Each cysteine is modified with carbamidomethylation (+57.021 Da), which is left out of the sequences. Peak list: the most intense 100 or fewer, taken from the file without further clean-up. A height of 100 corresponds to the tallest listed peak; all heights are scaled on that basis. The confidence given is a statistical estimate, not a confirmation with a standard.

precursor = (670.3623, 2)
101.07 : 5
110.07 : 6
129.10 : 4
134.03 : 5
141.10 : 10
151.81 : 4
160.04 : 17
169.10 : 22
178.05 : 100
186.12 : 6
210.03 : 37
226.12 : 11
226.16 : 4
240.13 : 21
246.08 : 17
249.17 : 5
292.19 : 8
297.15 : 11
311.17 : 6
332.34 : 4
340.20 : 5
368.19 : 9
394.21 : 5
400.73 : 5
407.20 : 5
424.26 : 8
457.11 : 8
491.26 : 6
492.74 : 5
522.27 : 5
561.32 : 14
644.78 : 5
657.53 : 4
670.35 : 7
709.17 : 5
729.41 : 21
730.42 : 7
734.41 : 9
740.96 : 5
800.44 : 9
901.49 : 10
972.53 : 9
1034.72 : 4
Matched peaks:
mz,ion
292.19,y2+
561.32,y5+
729.41,y7+
800.44,y8+
400.73,y8++
901.49,y9+
972.53,y10+
226.12,b3+
297.15,b4+
368.19,b5+
522.27,b7-H2O+
101.07,a2+
340.20,a5+
240.13,internal APA
311.17,internal APAA
407.20,internal PTAH
110.07,H immonium
730.42,y7+ isotope
Peptide matches: {"GAPAAATAPAPTAHK(+8.01)": "99%"}
Formula: C52[13C]6H94N16[15N]2O18; Calculated monoisotopic mass: 1338.7135 Da; Precursor mass error: -2.6 ppm; Share of listed intensity explained: 35%; Cleavages seen: 8 of 14; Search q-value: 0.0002; From protein: Histone H1.10 (H1-10, Q92522); Protein positions: 129-143; Organism: Homo sapiens; Stretches of unproven order: G1-P3, P9-A10, P11-A13, H14-K15

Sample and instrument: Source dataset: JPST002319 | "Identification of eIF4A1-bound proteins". In terms of species, the sample is from Homo sapiens. Sample conditions: strain: HEK293; material: cells; extract: streptavidin pulldown; silac mix: light naive cells vs heavy SBP-tagged eIF4A1-expressing cells. Cleaved with trypsin. Spectra were acquired on Q Exactive.